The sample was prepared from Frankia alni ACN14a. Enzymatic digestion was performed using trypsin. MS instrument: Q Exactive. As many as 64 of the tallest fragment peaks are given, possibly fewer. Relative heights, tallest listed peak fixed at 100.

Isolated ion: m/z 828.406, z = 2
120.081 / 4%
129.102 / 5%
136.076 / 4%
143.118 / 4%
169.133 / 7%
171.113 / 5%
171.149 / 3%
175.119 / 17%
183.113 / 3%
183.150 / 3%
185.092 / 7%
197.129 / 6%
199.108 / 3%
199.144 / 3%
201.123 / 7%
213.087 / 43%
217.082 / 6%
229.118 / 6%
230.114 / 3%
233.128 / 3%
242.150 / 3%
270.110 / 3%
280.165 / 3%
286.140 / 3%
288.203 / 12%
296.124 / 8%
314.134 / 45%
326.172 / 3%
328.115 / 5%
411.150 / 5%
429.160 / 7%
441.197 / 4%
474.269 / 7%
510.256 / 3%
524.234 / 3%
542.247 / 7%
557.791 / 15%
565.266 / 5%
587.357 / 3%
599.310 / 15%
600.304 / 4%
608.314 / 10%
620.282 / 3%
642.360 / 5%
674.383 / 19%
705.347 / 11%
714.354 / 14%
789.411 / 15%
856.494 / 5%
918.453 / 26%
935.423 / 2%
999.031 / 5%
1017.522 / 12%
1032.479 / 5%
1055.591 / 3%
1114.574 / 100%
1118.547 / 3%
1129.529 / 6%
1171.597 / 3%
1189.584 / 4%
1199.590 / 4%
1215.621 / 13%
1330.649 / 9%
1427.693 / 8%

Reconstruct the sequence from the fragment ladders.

The precursor is at m/z 828.406, its charge is 2+, and its neutral mass is 1654.797 Da.

The y-ion series, read from the C-terminus, with a start of 19.018 (water plus a proton):
y1 175.119: +156.101 = R
y2 288.203: +113.084 = L/I
y? 474.269: +186.066 = a gap consistent with W, or A + D, or E + G
y? 587.357: +113.088 = L/I
y? 674.383: +87.026 = S
y? 789.411: +115.028 = D
y? 918.453: +129.042 = E
y? 1017.522: +99.069 = V
y? 1114.574: +97.052 = P
y? 1215.621: +101.047 = T
y? 1330.649: +115.028 = D
y? 1427.693: +97.044 = P
What is left from the last y ion to MH+: 228.11 = a gap consistent with D + L/I, or E + V, or M + P

Take a proton (1.007) as the start and read the b series from the N-terminus:
b2 229.118: +228.111 = a gap consistent with D + L/I, or E + V, or M + P
b3 326.172: +97.054 = P
b4 441.197: +115.025 = D
b5 542.247: +101.050 = T

Combined: <228.111>PDTPVEDSL<186.066>LR. These steps give only the mass of each gap. L stands for leucine or isoleucine, which have the same mass.

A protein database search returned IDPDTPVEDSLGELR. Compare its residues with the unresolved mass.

ID accounts for the 228.111 gap (calc. 228.111).
GE accounts for the 186.066 gap (calc. 186.064).
The whole peptide comes to 1654.805 Da, against 1654.797 measured.

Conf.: 90%
Annotated peaks: y10 at 1114.574, int PDT at 314.134, int DP at 213.087, y8 at 918.453, y6 at 674.383, y1 at 175.119, y11-H2O(2+) at 599.310, y10(2+) at 557.791, y7 at 789.411, y13(2+) at 714.354, y11 at 1215.621, y9 at 1017.522, y2 at 288.203, y13-H2O(2+) at 705.347, y11(2+) at 608.314, y12 at 1330.649, int PDT-H2O at 296.124, y13 at 1427.693, int PV-CO at 169.133, int DP-CO at 185.092, y4 at 474.269, a2 at 201.123, int DPDT at 429.160, b5 at 542.247, int DT at 217.082, b2 at 229.118, int PV at 197.129, int DPD at 328.115, int LG at 171.113, int LG-CO at 143.118, b4 at 441.197, y5 at 587.357, b5-H2O at 524.234, int TP at 199.108, int PDTPV at 510.256, b3 at 326.172